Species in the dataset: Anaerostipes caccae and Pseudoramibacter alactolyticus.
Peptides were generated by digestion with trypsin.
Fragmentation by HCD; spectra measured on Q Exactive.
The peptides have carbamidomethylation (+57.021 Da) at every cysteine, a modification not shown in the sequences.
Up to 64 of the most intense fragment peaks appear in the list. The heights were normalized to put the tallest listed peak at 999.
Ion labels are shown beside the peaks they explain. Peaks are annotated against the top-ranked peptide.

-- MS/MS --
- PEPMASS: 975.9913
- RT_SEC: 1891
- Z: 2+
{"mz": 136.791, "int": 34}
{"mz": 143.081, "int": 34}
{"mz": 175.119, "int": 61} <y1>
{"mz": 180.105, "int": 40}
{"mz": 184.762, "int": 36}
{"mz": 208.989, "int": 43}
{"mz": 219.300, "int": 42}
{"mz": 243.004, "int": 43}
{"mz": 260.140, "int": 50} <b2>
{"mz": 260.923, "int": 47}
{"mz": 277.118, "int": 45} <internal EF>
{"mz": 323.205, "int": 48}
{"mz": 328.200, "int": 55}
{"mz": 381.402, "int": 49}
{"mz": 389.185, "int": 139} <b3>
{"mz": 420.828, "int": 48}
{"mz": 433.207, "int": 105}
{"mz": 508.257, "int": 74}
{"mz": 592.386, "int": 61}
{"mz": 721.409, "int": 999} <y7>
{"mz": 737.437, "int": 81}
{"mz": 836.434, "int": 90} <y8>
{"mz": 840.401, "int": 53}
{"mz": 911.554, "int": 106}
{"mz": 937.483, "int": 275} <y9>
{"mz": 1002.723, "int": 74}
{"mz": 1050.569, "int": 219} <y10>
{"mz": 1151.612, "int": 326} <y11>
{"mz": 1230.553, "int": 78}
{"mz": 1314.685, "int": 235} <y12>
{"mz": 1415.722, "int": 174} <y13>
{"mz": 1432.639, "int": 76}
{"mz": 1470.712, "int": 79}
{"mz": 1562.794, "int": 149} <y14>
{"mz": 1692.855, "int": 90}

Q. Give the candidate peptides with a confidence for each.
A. MKEFTYTITDPAGIHAR (99%)

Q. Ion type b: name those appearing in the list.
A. b2 and b3.

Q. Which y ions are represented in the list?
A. y1, y7, y8, y9, y10, y11, y12, y13 and y14.

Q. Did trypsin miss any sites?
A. Cleavage did not occur after K2; the total is 1.